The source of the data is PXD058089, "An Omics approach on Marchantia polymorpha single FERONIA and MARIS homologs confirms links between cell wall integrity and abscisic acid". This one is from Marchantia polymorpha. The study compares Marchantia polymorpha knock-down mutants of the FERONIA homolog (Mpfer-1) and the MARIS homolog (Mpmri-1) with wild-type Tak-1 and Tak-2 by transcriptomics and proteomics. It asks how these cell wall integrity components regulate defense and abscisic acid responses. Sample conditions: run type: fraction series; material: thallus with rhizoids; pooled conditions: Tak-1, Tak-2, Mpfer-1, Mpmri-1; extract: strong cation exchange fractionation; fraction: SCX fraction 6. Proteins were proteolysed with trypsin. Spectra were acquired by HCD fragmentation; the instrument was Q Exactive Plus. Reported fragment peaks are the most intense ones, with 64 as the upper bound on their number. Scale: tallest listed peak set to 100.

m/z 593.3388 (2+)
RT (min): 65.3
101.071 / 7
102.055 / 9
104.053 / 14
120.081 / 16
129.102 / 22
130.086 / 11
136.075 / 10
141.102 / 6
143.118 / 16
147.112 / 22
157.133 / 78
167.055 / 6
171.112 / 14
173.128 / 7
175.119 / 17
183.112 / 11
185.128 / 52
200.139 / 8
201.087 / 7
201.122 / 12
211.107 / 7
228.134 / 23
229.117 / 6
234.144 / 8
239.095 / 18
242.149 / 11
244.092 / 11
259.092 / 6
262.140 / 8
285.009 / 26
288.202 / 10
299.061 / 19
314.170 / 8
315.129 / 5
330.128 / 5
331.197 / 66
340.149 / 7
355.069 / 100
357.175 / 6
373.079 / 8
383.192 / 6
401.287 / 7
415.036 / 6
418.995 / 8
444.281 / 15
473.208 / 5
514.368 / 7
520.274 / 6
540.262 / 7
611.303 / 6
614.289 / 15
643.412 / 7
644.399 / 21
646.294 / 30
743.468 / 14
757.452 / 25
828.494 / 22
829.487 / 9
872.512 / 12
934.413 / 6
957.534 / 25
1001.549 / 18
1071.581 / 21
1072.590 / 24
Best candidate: IAEEVSIIPSK
P(correct): 0.99
Close rivals: nothing close
Molecular formula: C53H92N12O18
Monoisotopic mass: 1184.6653 Da
Mass error: -1.9 ppm
Share of listed intensity explained: 38%
Order not shown by the fragments: S6-I7
Fragment assignments:
101.071 / 7 <none>
102.055 / 9 <E immonium>
104.053 / 14 <none>
120.081 / 16 <none>
129.102 / 22 <y(1)-H2O>
130.086 / 11 <y(1)-NH3>
136.075 / 10 <none>
141.102 / 6 <none>
143.118 / 16 <none>
147.112 / 22 <y(1)>
157.133 / 78 <a(2)>
167.055 / 6 <none>
171.112 / 14 <none>
173.128 / 7 <none>
175.119 / 17 <none>
183.112 / 11 <none>
185.128 / 52 <b(2)>
200.139 / 8 <none>
201.087 / 7 <none>
201.122 / 12 <none>
211.107 / 7 <none>
228.134 / 23 <none>
229.117 / 6 <none>
234.144 / 8 <y(2)>
239.095 / 18 <none>
242.149 / 11 <none>
244.092 / 11 <none>
259.092 / 6 <none>
262.140 / 8 <none>
285.009 / 26 <none>
288.202 / 10 <none>
299.061 / 19 <none>
314.170 / 8 <b(3)>
315.129 / 5 <none>
330.128 / 5 <internal AEE>
331.197 / 66 <y(3)>
340.149 / 7 <none>
355.069 / 100 <none>
357.175 / 6 <none>
373.079 / 8 <none>
383.192 / 6 <none>
401.287 / 7 <none>
415.036 / 6 <none>
418.995 / 8 <none>
444.281 / 15 <y(4)>
473.208 / 5 <none>
514.368 / 7 <none>
520.274 / 6 <none>
540.262 / 7 <none>
611.303 / 6 <b(6)-H2O>
614.289 / 15 <none>
643.412 / 7 <none>
644.399 / 21 <y(6)>
646.294 / 30 <none>
743.468 / 14 <y(7)>
757.452 / 25 <none>
828.494 / 22 <none>
829.487 / 9 <none>
872.512 / 12 <y(8)>
934.413 / 6 <none>
957.534 / 25 <none>
1001.549 / 18 <y(9)>
1071.581 / 21 <none>
1072.590 / 24 <y(10)>